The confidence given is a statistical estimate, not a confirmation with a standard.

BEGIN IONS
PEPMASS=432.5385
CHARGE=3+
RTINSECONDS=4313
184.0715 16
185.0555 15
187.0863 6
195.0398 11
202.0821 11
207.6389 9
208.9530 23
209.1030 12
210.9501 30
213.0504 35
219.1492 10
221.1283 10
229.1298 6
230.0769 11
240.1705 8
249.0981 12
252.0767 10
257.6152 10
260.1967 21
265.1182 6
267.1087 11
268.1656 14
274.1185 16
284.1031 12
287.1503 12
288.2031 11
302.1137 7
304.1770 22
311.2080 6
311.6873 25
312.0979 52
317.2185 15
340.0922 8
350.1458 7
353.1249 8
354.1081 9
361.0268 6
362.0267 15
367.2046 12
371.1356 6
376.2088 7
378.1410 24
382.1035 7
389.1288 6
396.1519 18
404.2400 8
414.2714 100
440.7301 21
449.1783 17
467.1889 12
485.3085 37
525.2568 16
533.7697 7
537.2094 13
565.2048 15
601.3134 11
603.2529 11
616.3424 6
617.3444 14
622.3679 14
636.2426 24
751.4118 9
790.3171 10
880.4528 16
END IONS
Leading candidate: NDWEEHAPGLK
Confidence: 99%
Alternative assignments: none
Share of listed intensity explained: 45%; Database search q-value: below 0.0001; Protein match: NADH:ubiquinone reductase (non-electrogenic) (ndh, Q8KFF8); Neutral mass: 1294.594 Da; Order not fixed by the main ion series: N1-D2, L10-K11
Explained peaks: a2 = 202.08, y4(2+) = 207.64, b2-NH3 = 213.05, b2 = 230.08, y2 = 260.20, PGL internal = 268.17, y6(2+) = 311.69, y3 = 317.22, y7-H2O(2+) = 367.20, y7(2+) = 376.21, EEH-H2O internal = 378.14, EEH internal = 396.15, y4 = 414.27, y8(2+) = 440.73, EEHA internal = 467.19, y5 = 485.31, y9-NH3(2+) = 525.26, y9(2+) = 533.77, y6 = 622.37, y7 = 751.41, y8 = 880.45

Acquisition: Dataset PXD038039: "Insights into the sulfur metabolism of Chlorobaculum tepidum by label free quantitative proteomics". The sample was prepared from Chlorobaculum tepidum TLS. Conditions of this sample: material: whole cell lysate; time: 40 hours post incubation. Peptides were generated by digestion with trypsin. Peptide fragmentation: HCD.